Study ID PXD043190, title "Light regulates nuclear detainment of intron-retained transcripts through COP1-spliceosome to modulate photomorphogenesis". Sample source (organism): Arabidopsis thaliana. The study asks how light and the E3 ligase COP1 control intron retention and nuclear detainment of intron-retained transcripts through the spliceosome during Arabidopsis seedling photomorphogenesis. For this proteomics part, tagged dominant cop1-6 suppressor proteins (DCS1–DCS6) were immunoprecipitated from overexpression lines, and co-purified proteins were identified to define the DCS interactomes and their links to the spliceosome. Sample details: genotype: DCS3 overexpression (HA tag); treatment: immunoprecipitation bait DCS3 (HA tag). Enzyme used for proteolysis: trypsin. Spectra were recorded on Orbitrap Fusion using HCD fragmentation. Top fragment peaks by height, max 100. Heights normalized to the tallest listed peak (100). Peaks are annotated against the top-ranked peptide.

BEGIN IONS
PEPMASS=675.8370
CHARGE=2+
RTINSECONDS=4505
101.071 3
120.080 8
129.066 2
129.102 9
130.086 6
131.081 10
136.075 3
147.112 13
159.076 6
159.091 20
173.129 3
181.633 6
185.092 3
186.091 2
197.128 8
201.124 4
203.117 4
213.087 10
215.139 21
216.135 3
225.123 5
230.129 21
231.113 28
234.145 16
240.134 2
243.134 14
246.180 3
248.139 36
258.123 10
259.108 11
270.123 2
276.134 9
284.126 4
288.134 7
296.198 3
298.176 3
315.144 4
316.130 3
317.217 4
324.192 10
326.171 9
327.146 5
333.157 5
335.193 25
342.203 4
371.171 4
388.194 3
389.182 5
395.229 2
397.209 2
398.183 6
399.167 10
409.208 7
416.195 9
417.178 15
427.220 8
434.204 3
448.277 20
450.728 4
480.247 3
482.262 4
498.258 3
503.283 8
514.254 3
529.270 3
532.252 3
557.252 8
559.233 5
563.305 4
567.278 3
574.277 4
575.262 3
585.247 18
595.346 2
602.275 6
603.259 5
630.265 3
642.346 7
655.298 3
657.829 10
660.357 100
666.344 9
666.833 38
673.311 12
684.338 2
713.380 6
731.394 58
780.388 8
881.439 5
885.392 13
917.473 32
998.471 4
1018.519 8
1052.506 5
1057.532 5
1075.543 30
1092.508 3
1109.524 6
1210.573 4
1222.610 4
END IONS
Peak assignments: 147.112: y1 +K, 234.145: y2 +S, 335.193: y3 +T, 448.277: y4 +I, 563.305: y5 +D, 660.357: y6 +P, 731.394: y7 +A, 917.473: y8 +W, 1018.519: y9 +T, 1075.543: y10 +G, 1222.610: y11 +F, 276.134: b2 +QF, 333.157: b3 +G, 434.204: b4 +T, 129.102: y1-18, 130.086: y1-17, 216.135: y2-18, 642.346: y6-18, 713.380: y7-18, 450.728: y8-17^2, 1057.532: y10-18, 529.270: y10-18^2, 258.123: b2-18, 259.108: b2-17, 315.144: b3-18, 316.130: b3-17, 416.195: b4-18, 417.178: b4-17, 602.275: b5-18, 603.259: b5-17, 673.311: b6-18, 885.392: b8-18, 998.471: b9-18, 101.071: a1, 248.139: a2, 666.833: prec-18^2, 131.081: int. GT-28, 159.076: int. GT, 185.092: int. PD-28, 197.128: int. IT-18, 213.087: int. PD, 215.139: int. IT, 270.123: int. TW-18, 284.126: int. APD, 288.134: int. TW, 326.171: int. PDI, 397.209: int. APDI, 427.220: int. PDIT, 514.254: int. PDITS, 120.080: imm. F, 159.091: imm. W
Best candidate: QFGTWAPDITSK
Reliability: secure, 99%
Mods: none | Chemical formula: C62H91N15O19 | Calculated mass: 1349.6616 Da | Precursor error: -1.6 ppm | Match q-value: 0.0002